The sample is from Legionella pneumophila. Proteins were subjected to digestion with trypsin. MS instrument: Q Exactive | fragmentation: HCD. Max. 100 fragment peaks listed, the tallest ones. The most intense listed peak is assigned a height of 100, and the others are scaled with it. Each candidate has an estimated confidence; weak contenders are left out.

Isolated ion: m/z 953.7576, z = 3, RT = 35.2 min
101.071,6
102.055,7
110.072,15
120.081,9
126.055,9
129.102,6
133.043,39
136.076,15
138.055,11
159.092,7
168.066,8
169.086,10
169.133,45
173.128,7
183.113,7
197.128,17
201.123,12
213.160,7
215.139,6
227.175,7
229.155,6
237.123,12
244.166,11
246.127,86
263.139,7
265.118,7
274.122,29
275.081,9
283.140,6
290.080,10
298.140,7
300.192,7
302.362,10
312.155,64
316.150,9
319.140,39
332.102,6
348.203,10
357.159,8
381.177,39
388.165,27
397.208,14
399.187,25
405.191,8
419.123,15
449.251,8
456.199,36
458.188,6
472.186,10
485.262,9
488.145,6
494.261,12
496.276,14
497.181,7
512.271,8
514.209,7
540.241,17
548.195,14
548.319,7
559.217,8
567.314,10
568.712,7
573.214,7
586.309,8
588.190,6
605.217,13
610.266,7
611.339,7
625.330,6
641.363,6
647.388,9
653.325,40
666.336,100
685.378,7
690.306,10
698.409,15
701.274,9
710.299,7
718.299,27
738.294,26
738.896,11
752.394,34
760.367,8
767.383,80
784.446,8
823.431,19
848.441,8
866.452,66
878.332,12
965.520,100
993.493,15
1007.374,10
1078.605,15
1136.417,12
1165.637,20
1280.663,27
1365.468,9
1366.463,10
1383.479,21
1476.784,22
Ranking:
  C[Carbamidomethyl]INC[Carbamidomethyl]GLC[Carbamidomethyl]EESC[Carbamidomethyl]PVDSIVVTPIHHY 99%
Modifications: carbamidomethylation on C1, carbamidomethylation on C4, carbamidomethylation on C7 and carbamidomethylation on C11
Chemical formula: C120H187N33O40S4
Calculated mass: 2858.2496 Da
Error: +0.5 ppm
Share of listed intensity explained: 70%
Cleavages seen: 18 of 23
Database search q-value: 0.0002
From protein: NADH-quinone oxidoreductase subunit I (nuoI, Q5ZRU6)
Position in protein: 106-129
Protein's organism: Legionella pneumophila
Cleavage: one end was not made by the enzyme
Residues whose order the peaks leave open: C1-I2, S10-C11, P12-V13, P20-I21, H23-Y24
Peak annotations: 102.055 (imm E) | 110.072 (imm H) | 133.043 (a1) | 136.076 (imm Y) | 169.133 (internal PV-CO) | 173.128 (internal SI-CO) | 183.113 (internal SI-H2O) | 197.128 (internal PV) | 201.123 (internal SI) | 213.160 (internal IV) | 246.127 (a2) | 274.122 (b2) | 275.081 (internal NC[Carbamidomethyl]) | 290.080 (internal C[Carbamidomethyl]E) | 298.140 (internal DSI-H2O) | 300.192 (internal SIV) | 312.155 (internal PVD) | 316.150 (internal DSI) | 319.140 (y2) | 332.102 (internal NC[Carbamidomethyl]G) | 348.203 (internal PIH) | 357.159 (internal C[Carbamidomethyl]PV) | 388.165 (b3) | 399.187 (internal PVDS) | 419.123 (internal C[Carbamidomethyl]EE) | 449.251 (internal TPIH) | 456.199 (y3) | 472.186 (internal C[Carbamidomethyl]PVD) | 485.262 (internal PIHH) | 512.271 (internal PVDSI) | 548.195 (b4) | 588.190 (b5-NH3) | 605.217 (b5) | 611.339 (internal PVDSIV) | 666.336 (y5) | 690.306 (a6) | 701.274 (b6-NH3) | 718.299 (b6) | 738.896 (y13 2+) | 767.383 (y6) | 848.441 (y7-H2O) | 866.452 (y7) | 878.332 (b7) | 965.520 (y8) | 1007.374 (b8) | 1078.605 (y9) | 1136.417 (b9) | 1165.637 (y10) | 1280.663 (y11) | 1365.468 (b11-H2O) | 1366.463 (b11-NH3) | 1383.479 (b11) | 1476.784 (y13)